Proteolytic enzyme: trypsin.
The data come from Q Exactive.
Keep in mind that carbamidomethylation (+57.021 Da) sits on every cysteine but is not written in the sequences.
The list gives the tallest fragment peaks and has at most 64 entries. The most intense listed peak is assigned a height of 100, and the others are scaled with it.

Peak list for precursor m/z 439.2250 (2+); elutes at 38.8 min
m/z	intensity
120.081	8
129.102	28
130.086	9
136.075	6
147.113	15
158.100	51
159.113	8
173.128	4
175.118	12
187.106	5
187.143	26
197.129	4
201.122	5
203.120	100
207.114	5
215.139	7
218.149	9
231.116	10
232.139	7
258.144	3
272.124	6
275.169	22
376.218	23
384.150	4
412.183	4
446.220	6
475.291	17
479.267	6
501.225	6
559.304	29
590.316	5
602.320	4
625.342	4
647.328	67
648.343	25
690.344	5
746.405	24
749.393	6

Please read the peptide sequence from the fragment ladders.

Precursor m/z = 439.2250, charge = 2+, neutral mass = 876.435 Da.

The y series goes from the C-terminus, and its starting value is water plus a proton (19.018):
y1 147.113: +128.095 = K
y2 218.149: +71.036 = A
y3 275.169: +57.020 = G
y4 376.218: +101.049 = T
y5 475.291: +99.073 = V
y6 590.316: +115.025 = D
y7 647.328: +57.012 = G
y8 746.405: +99.077 = V
The whole peptide (MH+) lies 131.04 above the last y ion, matching M

The peptide matched here is MVGDVTGAK; its mass is calculated as 876.438 Da.

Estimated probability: 0.99
Assignments: y1-H2O at 129.102, y1-NH3 at 130.086, y1 at 147.113, y2-NH3 at 201.122, a2 at 203.120, y2 at 218.149, b2 at 231.116, y3-NH3 at 258.144, internal VGD at 272.124, y3 at 275.169, y4 at 376.218, y5 at 475.291, y6 at 590.316, y7 at 647.328, y8 at 746.405